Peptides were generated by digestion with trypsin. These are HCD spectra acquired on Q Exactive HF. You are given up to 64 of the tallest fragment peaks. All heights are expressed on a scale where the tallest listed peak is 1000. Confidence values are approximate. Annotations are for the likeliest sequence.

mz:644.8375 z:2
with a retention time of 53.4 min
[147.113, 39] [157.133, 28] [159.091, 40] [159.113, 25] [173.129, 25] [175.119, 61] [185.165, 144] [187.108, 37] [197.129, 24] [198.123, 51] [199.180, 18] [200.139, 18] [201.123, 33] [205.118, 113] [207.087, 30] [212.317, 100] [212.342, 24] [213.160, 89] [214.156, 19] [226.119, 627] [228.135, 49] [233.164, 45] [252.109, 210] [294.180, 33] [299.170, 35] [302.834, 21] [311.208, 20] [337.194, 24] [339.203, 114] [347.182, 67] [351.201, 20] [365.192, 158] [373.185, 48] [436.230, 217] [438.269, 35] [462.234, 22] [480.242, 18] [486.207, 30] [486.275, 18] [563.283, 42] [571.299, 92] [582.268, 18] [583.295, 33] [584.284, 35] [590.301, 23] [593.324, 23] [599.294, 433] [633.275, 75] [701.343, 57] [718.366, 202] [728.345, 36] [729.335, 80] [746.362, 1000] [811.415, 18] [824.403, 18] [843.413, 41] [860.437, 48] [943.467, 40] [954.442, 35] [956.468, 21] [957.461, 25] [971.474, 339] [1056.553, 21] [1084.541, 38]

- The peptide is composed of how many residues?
  Residue count: 11.

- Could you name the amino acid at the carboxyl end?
  Serine, symbol S.

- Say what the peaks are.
  internal IV-CO (185.165), y2-H2O (187.108), internal PQ-CO (198.123), internal NI-CO (200.139), y2 (205.118), internal IV (213.160), internal PQ (226.119), internal NI (228.135), b2 (252.109), internal NIA (299.170), a3 (337.194), internal PQI (339.203), b3-H2O (347.182), b3 (365.192), internal FPQ (373.185), b4 (436.230), internal PQIV (438.269), internal NIAY (462.234), a5 (571.299), b5-NH3 (582.268), b5 (599.294), a6 (718.366), b6-H2O (728.345), b6-NH3 (729.335), b6 (746.362), b7 (843.413), b8-NH3 (954.442), b8 (971.474)

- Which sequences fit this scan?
  #1 HNIAYFPQIVS (prob. 99%)

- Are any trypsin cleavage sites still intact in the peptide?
  It has none.

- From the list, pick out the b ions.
  b2, b3, b4, b5, b6, b7 and b8.